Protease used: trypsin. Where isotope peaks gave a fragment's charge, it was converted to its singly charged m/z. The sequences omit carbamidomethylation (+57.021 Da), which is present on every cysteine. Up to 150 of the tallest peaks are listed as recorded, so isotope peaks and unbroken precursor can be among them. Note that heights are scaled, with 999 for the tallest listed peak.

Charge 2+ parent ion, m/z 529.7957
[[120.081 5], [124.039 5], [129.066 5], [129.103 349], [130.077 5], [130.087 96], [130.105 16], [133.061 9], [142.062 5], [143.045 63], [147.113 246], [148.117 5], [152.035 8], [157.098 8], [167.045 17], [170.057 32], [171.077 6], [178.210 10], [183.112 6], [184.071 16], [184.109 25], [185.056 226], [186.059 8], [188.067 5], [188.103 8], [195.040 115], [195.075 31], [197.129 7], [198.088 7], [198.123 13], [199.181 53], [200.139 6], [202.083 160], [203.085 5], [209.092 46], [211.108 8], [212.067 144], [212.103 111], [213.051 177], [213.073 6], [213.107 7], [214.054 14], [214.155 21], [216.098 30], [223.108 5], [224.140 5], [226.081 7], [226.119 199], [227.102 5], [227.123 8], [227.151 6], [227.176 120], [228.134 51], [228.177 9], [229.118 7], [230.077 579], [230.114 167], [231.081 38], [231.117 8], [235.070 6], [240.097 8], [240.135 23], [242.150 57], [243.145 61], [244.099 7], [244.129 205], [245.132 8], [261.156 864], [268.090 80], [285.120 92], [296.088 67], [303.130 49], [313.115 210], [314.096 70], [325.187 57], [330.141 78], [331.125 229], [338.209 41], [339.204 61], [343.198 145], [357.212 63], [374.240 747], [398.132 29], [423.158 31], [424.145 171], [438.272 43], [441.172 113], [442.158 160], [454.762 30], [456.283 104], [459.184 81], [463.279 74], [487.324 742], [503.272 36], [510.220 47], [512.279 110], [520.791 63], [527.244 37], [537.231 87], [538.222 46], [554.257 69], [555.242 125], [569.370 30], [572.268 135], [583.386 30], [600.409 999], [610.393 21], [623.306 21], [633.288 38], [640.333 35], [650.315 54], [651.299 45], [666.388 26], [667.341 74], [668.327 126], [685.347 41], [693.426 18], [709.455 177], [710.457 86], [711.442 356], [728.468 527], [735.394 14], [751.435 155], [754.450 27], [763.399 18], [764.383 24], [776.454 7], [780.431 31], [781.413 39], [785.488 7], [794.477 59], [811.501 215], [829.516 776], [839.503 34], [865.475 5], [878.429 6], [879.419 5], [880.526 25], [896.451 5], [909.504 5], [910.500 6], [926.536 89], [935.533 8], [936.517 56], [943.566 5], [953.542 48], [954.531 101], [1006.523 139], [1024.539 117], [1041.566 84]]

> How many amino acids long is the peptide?
Residues: 9.

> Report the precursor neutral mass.
The expression (m/z − 1.00728) × 2 evaluates to 1057.577 Da.

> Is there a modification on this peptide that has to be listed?
None.

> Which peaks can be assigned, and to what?
* 147.113 = y1+ +K
* 261.156 = y2+ +N
* 374.240 = y3+ +L
* 487.324 = y4+ +L
* 600.409 = y5+ +L
* 728.468 = y6+ +Q
* 829.516 = y7+ +T
* 943.566 = y8+ +N
* 230.077 = b2+ +DN
* 331.125 = b3+ +T
* 459.184 = b4+ +Q
* 572.268 = b5+ +L
* 685.347 = b6+ +L
* 129.103 = y1-H2O+
* 130.087 = y1-NH3+
* 243.145 = y2-H2O+
* 244.129 = y2-NH3+
* 357.212 = y3-NH3+
* 583.386 = y5-NH3+
* 711.442 = y6-NH3+
* 811.501 = y7-H2O+
* 926.536 = y8-NH3+
* 463.279 = y8-H2O++
* 212.067 = b2-H2O+
* 213.051 = b2-NH3+
* 313.115 = b3-H2O+
* 314.096 = b3-NH3+
* 441.172 = b4-H2O+
* 442.158 = b4-NH3+
* 554.257 = b5-H2O+
* 555.242 = b5-NH3+
* 667.341 = b6-H2O+
* 668.327 = b6-NH3+
* 780.431 = b7-H2O+
* 781.413 = b7-NH3+
* 202.083 = a2+
* 303.130 = a3+
* 520.791 = precursor-H2O++
* 188.103 = int(NT-CO)
* 198.088 = int(NT-H2O)
* 199.181 = int(LL-CO)
* 200.139 = int(LN-CO)
* 212.103 = int(TQ-H2O)
* 214.155 = int(QL-CO)
* 216.098 = int(NT)
* 227.176 = int(LL)
* 228.134 = int(LN)
* 230.114 = int(TQ)
* 242.150 = int(QL)
* 325.187 = int(TQL-H2O)
* 343.198 = int(TQL)
* 456.283 = int(TQLL)
* 130.105 = y1-H2O+ M+1
* 148.117 = y1+ M+1
* 203.085 = a2+ M+1
* 213.073 = b2-H2O+ M+1
* 213.107 = int(TQ-H2O) M+1
* 214.054 = b2-NH3+ M+1
* 228.177 = int(LL) M+1
* 231.081 = b2+ M+1
* 231.117 = int(TQ) M+1
* 245.132 = y2-NH3+ M+1

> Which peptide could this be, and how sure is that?
* DNTQLLLNK (prob. 0.99)

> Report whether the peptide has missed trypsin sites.
None were missed.

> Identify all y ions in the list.
y1, y2, y3, y4, y5, y6, y7 and y8.

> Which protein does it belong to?
Ribosome biogenesis regulatory protein (SFRICE_007220, A0A2H1VL48, Spodoptera frugiperda), residues 63 to 71; the same sequence is also encoded elsewhere (other genes: 2).